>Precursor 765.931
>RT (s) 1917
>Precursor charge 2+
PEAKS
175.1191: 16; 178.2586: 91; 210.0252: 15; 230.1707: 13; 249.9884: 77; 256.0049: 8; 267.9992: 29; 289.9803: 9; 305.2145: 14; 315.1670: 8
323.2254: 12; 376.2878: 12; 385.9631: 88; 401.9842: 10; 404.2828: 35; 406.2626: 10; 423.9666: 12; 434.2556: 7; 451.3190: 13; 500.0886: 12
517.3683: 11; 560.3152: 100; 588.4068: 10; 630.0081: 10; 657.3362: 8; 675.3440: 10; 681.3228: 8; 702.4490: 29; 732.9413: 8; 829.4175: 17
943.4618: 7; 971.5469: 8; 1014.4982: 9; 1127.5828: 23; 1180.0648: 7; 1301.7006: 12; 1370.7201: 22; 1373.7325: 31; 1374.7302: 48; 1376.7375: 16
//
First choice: (+304.21)-VLANPGN(+0.98)SQVAR
Confidence in the match: 99%
PTMs: a TMTpro tag on the N-terminus and deamidation on N7 | Formula: C59[13C]7H112N18[15N]2O21 | Matched intensity: 36% | Bond coverage: 7 of 11 | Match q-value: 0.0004 | Precursor neutral mass: 1529.847 Da
Fragment assignments: 175.12 y1 | 305.21 whole tag | 315.17 int(SQV) | 376.29 a1 | 404.28 b1 | 517.37 b2 | 560.32 y5 | 588.41 b3 | 657.34 y6-H2O | 675.34 y6 | 702.45 b4 | 829.42 y8 | 943.46 y9 | 971.55 b7 | 1014.50 y10 | 1127.58 y11

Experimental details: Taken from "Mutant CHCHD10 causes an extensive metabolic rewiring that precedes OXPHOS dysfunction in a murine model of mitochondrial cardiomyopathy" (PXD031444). In terms of species, the sample is from Mus musculus. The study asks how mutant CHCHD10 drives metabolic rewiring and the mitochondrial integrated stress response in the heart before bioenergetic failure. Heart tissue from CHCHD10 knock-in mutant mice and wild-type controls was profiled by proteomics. Sample conditions: material: heart. The protease here was trypsin. Mass spectrometer: Orbitrap Fusion Lumos. Fragmentation method: HCD.